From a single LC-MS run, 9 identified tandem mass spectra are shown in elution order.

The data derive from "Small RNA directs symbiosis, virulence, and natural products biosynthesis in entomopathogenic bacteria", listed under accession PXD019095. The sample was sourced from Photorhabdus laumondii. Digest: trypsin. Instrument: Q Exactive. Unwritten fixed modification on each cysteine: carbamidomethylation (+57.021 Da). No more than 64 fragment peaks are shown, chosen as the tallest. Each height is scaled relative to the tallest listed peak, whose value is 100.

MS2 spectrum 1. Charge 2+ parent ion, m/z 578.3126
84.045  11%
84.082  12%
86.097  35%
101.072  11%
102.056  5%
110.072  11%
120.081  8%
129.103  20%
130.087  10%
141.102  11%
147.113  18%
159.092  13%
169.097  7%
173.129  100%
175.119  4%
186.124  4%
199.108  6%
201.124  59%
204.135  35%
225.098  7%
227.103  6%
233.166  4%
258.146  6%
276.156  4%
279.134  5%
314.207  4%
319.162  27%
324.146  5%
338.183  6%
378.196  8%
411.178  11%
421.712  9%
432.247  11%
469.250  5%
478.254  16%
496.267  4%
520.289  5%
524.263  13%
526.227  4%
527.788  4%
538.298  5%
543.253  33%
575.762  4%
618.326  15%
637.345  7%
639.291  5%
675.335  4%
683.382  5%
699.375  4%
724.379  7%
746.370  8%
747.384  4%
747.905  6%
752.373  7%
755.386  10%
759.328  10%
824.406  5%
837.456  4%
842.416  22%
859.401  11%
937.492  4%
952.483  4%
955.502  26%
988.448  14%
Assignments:
- y1+, 147.113
- y2+, 204.135
- y3+, 319.162
- y4+, 432.247
- y5+, 618.326
- y6+, 755.386
- y6++, 378.196
- y7+, 842.416
- y7++, 421.712
- y8+, 955.502
- y8++, 478.254
- y9++, 527.788
- b2+, 201.124
- b3+, 314.207
- b5+, 538.298
- b6+, 724.379
- b7+, 837.456
- b8+, 952.483
- y1-H2O+, 129.103
- y1-NH3+, 130.087
- y2-H2O+, 186.124
- y7-H2O+, 824.406
- y8-H2O+, 937.492
- y8-H2O++, 469.250
- b5-H2O+, 520.289
- a2+, 173.129
- internal SH, 225.098
- internal HW, 324.146
- internal ISH, 338.183
- internal SHW, 411.178
- internal ISHW, 524.263
- imm(K-NH3), 84.082
- imm(L/I), 86.097
- imm(H), 110.072
- imm(W), 159.092
Peptide matches:
1. TVISHWIN[Deamidated]GK: high, 99%
PTMs: deamidation on N8
Backbone bonds with an ion: 9 of 9
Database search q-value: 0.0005
From protein: 5-carboxymethyl-2-hydroxymuconate semialdehyde dehydrogenase (hpaE, A0A6L9JJ76)
Species: Photorhabdus laumondii
Measured neutral mass: 1154.611 Da

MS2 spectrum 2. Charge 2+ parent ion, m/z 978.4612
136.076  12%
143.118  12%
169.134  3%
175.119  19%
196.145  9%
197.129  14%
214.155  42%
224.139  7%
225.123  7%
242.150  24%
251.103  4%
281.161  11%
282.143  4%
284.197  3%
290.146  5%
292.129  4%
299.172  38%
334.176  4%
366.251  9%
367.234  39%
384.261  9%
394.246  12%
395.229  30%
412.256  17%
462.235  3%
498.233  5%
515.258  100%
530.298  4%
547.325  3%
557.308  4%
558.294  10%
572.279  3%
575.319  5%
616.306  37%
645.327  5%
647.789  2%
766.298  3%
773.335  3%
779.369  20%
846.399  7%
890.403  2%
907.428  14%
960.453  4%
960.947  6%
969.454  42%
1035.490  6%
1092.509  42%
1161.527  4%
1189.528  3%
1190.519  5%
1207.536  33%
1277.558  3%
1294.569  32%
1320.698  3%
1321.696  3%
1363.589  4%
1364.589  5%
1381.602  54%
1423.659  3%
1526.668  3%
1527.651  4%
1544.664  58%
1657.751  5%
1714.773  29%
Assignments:
- y1+, 175.119
- y2+, 290.146
- y4+, 515.258
- y5+, 616.306
- y6+, 779.369
- y7+, 907.428
- y8+, 1035.490
- y9+, 1092.509
- y10+, 1207.536
- y11+, 1294.569
- y11++, 647.789
- y12+, 1381.602
- y13+, 1544.664
- y14+, 1657.751
- y15+, 1714.773
- b2+, 242.150
- b3+, 299.172
- b4+, 412.256
- b5+, 575.319
- y4-NH3+, 498.233
- y7-NH3+, 890.403
- y10-H2O+, 1189.528
- y10-NH3+, 1190.519
- y12-H2O+, 1363.589
- y13-NH3+, 1527.651
- b2-H2O+, 224.139
- b2-NH3+, 225.123
- b3-H2O+, 281.161
- b3-NH3+, 282.143
- b4-H2O+, 394.246
- b4-NH3+, 395.229
- b5-H2O+, 557.308
- b5-NH3+, 558.294
- b6-NH3+, 645.327
- b8-H2O+, 846.399
- b13-H2O+, 1423.659
- a2+, 214.155
- a4+, 384.261
- a5+, 547.325
- precursor-H2O++, 969.454
- internal YS, 251.103
- internal IGI, 284.197
- internal QY, 292.129
- internal GIY, 334.176
- imm(Y), 136.076
- y12-H2O+ isotope, 1364.589
Peptide matches:
1. QIGIYSSN[Deamidated]GQQYTPQDR: high, 99%
PTMs: deamidation on N8
Backbone bonds with an ion: 14 of 16
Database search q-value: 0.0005
From protein: Pyruvate dehydrogenase E1 component (aceE, A0A6L9JKQ6)
Species: Photorhabdus laumondii
Measured neutral mass: 1954.908 Da

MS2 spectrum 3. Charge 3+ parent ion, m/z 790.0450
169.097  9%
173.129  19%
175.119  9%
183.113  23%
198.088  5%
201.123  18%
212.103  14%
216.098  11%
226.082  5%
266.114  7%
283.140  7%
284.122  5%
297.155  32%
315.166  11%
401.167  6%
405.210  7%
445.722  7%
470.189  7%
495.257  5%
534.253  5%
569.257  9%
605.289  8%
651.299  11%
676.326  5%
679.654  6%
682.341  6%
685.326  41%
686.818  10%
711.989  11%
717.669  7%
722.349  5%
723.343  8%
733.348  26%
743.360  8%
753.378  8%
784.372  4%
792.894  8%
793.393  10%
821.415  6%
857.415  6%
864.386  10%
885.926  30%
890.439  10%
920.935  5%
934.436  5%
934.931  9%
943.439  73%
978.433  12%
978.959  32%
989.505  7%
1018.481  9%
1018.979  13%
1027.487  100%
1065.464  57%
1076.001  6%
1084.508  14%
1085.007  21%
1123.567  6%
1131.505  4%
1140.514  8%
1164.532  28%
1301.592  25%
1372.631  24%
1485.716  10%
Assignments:
- y1+, 175.119
- y3+, 405.210
- y4+, 534.253
- y5+, 605.289
- y6+, 676.326
- y7+, 733.348
- y8+, 864.386
- y9+, 978.433
- y10+, 1065.464
- y11+, 1164.532
- y12+, 1301.592
- y12++, 651.299
- y13+, 1372.631
- y13++, 686.818
- y14+, 1485.716
- y14++, 743.360
- y15++, 792.894
- y16++, 857.415
- y17++, 885.926
- y18++, 943.439
- y19++, 978.959
- y20++, 1027.487
- y20+++, 685.326
- y21++, 1084.508
- y21+++, 723.343
- b2+, 201.123
- b3+, 315.166
- y18-H2O++, 934.436
- y18-NH3++, 934.931
- y20-H2O++, 1018.481
- y20-NH3++, 1018.979
- y21-NH3++, 1076.001
- b2-H2O+, 183.113
- b3-H2O+, 297.155
- a2+, 173.129
- internal PA, 169.097
- internal TN-H2O, 198.088
- internal NP, 212.103
- internal TN, 216.098
- internal NPA, 283.140
- internal PAN[Deamidated], 284.122
- internal N[Deamidated]GEV, 401.167
- internal PAN[Deamidated]GE, 470.189
- internal PAN[Deamidated]GEV, 569.257
- y15++ isotope, 793.393
- y21++ isotope, 1085.007
Peptide matches:
1. VTNPAN[Deamidated]GEVIAHVSNMGAAETER: high, 99%
PTMs: deamidation on N6
Backbone bonds with an ion: 20 of 22
From protein: Succinate-semialdehyde dehydrogenase (GPY51_03460, A0A6L9JMJ0)
Species: Photorhabdus laumondii
Measured neutral mass: 2367.113 Da

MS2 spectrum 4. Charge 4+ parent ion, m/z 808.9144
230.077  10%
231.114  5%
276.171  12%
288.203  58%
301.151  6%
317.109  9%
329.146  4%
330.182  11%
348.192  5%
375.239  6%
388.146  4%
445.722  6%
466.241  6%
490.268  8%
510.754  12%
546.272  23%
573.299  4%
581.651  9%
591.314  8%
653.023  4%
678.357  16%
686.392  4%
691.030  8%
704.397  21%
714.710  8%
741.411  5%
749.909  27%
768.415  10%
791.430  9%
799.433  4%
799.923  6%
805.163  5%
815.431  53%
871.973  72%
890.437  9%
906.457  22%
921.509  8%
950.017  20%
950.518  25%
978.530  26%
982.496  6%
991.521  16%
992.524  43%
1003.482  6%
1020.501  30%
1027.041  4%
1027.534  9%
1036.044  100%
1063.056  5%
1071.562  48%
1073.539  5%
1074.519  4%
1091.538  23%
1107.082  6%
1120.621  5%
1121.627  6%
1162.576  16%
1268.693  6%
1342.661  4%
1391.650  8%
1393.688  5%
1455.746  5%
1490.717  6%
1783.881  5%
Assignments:
- y2+, 288.203
- y5+, 678.357
- y7+, 890.437
- y7++, 445.722
- y13++, 749.909
- y14++, 815.431
- y15++, 871.973
- y15+++, 581.651
- y16++, 921.509
- y17++, 950.017
- y18++, 978.530
- y19++, 1036.044
- y19+++, 691.030
- y20++, 1071.562
- y20+++, 714.710
- y21++, 1107.082
- b3+, 375.239
- b4+, 490.268
- b5+, 591.314
- b6+, 704.397
- b7+, 791.430
- b8+, 906.457
- b9+, 1020.501
- b9++, 510.754
- b10+, 1091.538
- b10++, 546.272
- b11+, 1162.576
- b14+, 1391.650
- b15+, 1490.717
- b28+++, 982.496
- y19-H2O++, 1027.041
- y19-NH3++, 1027.534
- y20-NH3++, 1063.056
- b5-H2O+, 573.299
- b6-H2O+, 686.392
- b9-NH3+, 1003.482
- b10-NH3+, 1074.519
- internal DN, 230.077
- internal SDN, 317.109
- internal N[Deamidated]GGV, 329.146
- internal SDNA, 388.146
- y17++ isotope, 950.518
Peptide matches:
1. KVFDTISDNAAN[Deamidated]GGVIMGGRPIKPDQFDLR: high, 99%
PTMs: deamidation on N12
Backbone bonds with an ion: 18 of 29
From protein: 2-oxo-hepta-3-ene-1,7-dioic acid hydratase (hpaH, A0A6L9JJT5)
Species: Photorhabdus laumondii
Measured neutral mass: 3231.628 Da

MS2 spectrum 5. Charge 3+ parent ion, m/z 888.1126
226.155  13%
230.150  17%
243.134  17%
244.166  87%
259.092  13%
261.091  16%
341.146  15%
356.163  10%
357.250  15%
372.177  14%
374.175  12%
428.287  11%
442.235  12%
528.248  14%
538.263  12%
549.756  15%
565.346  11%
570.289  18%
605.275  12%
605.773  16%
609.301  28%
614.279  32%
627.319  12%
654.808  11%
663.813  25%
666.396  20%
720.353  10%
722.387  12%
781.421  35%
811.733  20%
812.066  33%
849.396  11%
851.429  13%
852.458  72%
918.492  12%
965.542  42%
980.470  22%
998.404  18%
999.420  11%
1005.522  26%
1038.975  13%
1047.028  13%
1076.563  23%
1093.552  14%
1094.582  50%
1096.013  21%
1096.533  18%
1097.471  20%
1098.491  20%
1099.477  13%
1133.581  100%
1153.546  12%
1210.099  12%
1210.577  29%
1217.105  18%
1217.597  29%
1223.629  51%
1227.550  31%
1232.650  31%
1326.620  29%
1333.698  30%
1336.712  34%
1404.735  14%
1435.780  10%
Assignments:
- y2+, 244.166
- y3+, 357.250
- y4+, 428.287
- y5+, 565.346
- y6+, 666.396
- y7+, 781.421
- y8+, 852.458
- y9+, 965.542
- y10+, 1094.582
- y11+, 1223.629
- y12+, 1336.712
- y13+, 1435.780
- y19++, 1047.028
- y23+++, 811.733
- b2+, 230.150
- b6+, 570.289
- b11++, 549.756
- b12+, 1227.550
- b12++, 614.279
- b13+, 1326.620
- b13++, 663.813
- b14++, 720.353
- b16++, 849.396
- b22++, 1153.546
- y2-H2O+, 226.155
- b12-H2O++, 605.275
- b13-H2O++, 654.808
- internal LE, 243.134
- internal EE, 259.092
- internal PN[Deamidated]GA, 341.146
- internal LEE, 372.177
- b12-H2O++ isotope, 605.773
- y23+++ isotope, 812.066
Peptide matches:
1. KTPN[Deamidated]GAPSTNEEVLEELADTHALPK: fairly high, 95%
PTMs: deamidation on N4
Backbone bonds with an ion: 15 of 24
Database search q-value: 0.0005
From protein: DNA polymerase I (polA, A0A6L9JLA7)
Species: Photorhabdus laumondii
Measured neutral mass: 2661.316 Da

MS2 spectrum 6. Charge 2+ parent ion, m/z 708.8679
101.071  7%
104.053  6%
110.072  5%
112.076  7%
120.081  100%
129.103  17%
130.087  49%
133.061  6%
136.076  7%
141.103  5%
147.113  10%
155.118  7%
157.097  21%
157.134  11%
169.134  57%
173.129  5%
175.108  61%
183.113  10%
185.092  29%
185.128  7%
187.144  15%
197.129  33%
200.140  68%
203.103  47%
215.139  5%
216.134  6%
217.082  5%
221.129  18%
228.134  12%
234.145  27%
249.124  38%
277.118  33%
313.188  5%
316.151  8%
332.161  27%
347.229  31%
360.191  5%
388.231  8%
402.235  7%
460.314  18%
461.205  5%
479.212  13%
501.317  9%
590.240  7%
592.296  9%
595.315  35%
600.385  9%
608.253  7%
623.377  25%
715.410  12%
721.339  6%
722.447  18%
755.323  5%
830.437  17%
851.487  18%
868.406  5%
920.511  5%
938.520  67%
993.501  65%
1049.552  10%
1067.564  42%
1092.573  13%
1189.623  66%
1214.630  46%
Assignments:
- y1+, 147.113
- y2+, 234.145
- y3+, 347.229
- y4+, 460.314
- y5+, 623.377
- y6+, 722.447
- y7+, 851.487
- y8+, 938.520
- y9+, 1067.564
- y10+, 1214.630
- b2+, 203.103
- b4+, 479.212
- y1-H2O+, 129.103
- y1-NH3+, 130.087
- y2-H2O+, 216.134
- y8-H2O+, 920.511
- y9-H2O+, 1049.552
- b2-H2O+, 185.092
- b3-H2O+, 332.161
- b4-H2O+, 461.205
- a2+, 175.108
- internal ES, 217.082
- internal TF-CO, 221.129
- internal TF, 249.124
- internal FE, 277.118
- internal SEV, 316.151
- imm(F), 120.081
- imm(Y), 136.076
Peptide matches:
1. TTFESEVYILSK: high, 99%
PTMs: none
Backbone bonds with an ion: 10 of 11
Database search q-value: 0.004
Measured neutral mass: 1415.721 Da
Termini: one end was not made by the enzyme

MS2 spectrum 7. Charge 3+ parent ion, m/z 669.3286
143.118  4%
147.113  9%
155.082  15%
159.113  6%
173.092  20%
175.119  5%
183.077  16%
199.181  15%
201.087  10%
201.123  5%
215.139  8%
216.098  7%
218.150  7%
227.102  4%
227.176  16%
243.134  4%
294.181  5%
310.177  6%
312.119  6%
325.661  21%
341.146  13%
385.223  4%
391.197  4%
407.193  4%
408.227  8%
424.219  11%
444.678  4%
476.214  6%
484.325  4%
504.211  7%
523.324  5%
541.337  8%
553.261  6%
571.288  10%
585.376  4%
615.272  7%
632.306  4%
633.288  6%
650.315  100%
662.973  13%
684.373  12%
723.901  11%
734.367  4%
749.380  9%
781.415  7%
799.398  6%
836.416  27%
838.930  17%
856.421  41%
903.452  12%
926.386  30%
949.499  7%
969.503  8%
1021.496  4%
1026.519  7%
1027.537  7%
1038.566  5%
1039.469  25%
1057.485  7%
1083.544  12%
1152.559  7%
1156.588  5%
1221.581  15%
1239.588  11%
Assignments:
- y1+, 147.113
- y2+, 310.177
- y3+, 424.219
- y4+, 553.261
- y5+, 650.315
- y5++, 325.661
- y6+, 749.380
- y7+, 836.416
- y8+, 949.499
- y12++, 723.901
- y13++, 781.415
- y14++, 838.930
- y15++, 903.452
- b2+, 201.087
- b9+, 1057.485
- y3-NH3+, 407.193
- y5-H2O+, 632.306
- y5-NH3+, 633.288
- b2-H2O+, 183.077
- b3-H2O+, 312.119
- b8-H2O+, 926.386
- b9-H2O+, 1039.469
- b10-H2O+, 1152.559
- b11-H2O+, 1239.588
- a2+, 173.092
- internal LL-CO, 199.181
- internal LS, 201.123
- internal PE, 227.102
- internal LL, 227.176
- internal PEN, 341.146
- internal DLR, 385.223
- internal PENY, 504.211
Peptide matches:
1. EAEN[Deamidated]DLRDLLSVPENYK: high, 99%
PTMs: deamidation on N4
Backbone bonds with an ion: 12 of 16
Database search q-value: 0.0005
From protein: Phosphoserine aminotransferase (serC, Q7N6D6)
Species: Photorhabdus laumondii
Measured neutral mass: 2004.964 Da

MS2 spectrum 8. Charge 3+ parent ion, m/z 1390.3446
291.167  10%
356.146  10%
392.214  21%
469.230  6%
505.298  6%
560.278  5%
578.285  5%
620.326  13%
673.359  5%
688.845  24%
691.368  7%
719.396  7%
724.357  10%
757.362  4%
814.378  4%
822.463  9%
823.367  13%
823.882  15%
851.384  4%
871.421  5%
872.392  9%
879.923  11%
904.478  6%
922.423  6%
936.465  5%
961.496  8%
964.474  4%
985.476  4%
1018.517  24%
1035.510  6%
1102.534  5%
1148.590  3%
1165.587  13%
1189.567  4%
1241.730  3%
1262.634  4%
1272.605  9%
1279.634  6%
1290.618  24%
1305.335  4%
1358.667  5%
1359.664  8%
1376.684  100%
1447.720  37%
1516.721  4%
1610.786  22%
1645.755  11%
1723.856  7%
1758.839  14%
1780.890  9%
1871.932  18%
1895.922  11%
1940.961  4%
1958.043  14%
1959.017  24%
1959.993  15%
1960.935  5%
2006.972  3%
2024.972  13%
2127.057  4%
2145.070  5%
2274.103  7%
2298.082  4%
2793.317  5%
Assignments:
- y3+, 291.167
- y4+, 392.214
- y5+, 505.298
- y6+, 620.326
- y7+, 719.396
- y9+, 904.478
- y10+, 961.496
- y11+, 1018.517
- y12+, 1165.587
- y13+, 1279.634
- y14+, 1376.684
- y14++, 688.845
- y15+, 1447.720
- y16+, 1610.786
- y17+, 1723.856
- y18+, 1780.890
- y19+, 1895.922
- y20+, 2024.972
- y23+, 2298.082
- y25++, 1262.634
- b10+, 1102.534
- b11+, 1189.567
- b12+, 1290.618
- b14+, 1516.721
- b15+, 1645.755
- b16+, 1758.839
- b16++, 879.923
- b17+, 1871.932
- b17++, 936.465
- b20+, 2145.070
- b21+, 2274.103
- b26+, 2793.317
- y14-H2O+, 1358.667
- y14-NH3+, 1359.664
- b12-H2O+, 1272.605
- b15-H2O++, 814.378
- b18-H2O+, 1940.961
- b20-H2O+, 2127.057
- internal PEE, 356.146
- internal PEEI, 469.230
Peptide matches:
1. MTNTYLLAGHSTPEEIISSVEN[Deamidated]GLYAPNFGGGQVDITSGK: fairly high, 95%
PTMs: deamidation on N22
Backbone bonds with an ion: 24 of 39
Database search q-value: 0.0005
From protein: Metalloprotease TldD (tldD, A0A6L9JU71)
Species: Photorhabdus laumondii
Measured neutral mass: 4168.012 Da

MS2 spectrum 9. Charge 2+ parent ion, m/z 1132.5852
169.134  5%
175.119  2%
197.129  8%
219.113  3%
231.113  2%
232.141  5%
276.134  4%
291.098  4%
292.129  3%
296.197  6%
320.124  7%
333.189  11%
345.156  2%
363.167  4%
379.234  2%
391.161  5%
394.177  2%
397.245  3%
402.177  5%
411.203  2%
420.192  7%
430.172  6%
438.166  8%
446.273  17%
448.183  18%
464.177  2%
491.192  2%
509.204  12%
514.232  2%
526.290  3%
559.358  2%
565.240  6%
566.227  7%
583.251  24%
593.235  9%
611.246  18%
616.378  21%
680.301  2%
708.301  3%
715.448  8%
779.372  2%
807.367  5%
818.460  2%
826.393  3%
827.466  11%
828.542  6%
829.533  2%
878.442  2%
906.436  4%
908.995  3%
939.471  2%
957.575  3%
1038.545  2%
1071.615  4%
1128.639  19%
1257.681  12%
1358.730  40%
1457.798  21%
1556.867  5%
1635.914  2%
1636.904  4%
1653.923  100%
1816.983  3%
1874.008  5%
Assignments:
- y1+, 175.119
- y2+, 232.141
- y3+, 333.189
- y4+, 446.273
- y5+, 559.358
- y6+, 616.378
- y7+, 715.448
- y9+, 957.575
- y10+, 1071.615
- y11+, 1128.639
- y12+, 1257.681
- y13+, 1358.730
- y14+, 1457.798
- y15+, 1556.867
- y16+, 1653.923
- y16++, 827.466
- y17+, 1816.983
- y17++, 908.995
- y18+, 1874.008
- b3+, 320.124
- b4+, 391.161
- b5+, 448.183
- b6+, 611.246
- b7+, 708.301
- b8+, 807.367
- b9+, 906.436
- y16-H2O+, 1635.914
- y16-NH3+, 1636.904
- y16-H2O++, 818.460
- b5-H2O+, 430.172
- b6-H2O+, 593.235
- a3+, 292.129
- a4+, 363.167
- a5+, 420.192
- a6+, 583.251
- a7+, 680.301
- a8+, 779.372
- a9+, 878.442
- internal PV-CO, 169.134
- internal PV, 197.129
- internal FA, 219.113
- internal GFA, 276.134
- internal PVV, 296.197
- internal PVVT, 397.245
- internal PVVTE, 526.290
Peptide matches:
1. N[Deamidated]GFAGYPVVTEGNELVGIITGR: high, 98%
PTMs: deamidation on N1
Backbone bonds with an ion: 18 of 21
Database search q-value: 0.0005
From protein: Inosine-5'-monophosphate dehydrogenase (guaB, A0A6L9JFE6)
Species: Photorhabdus laumondii
Measured neutral mass: 2263.156 Da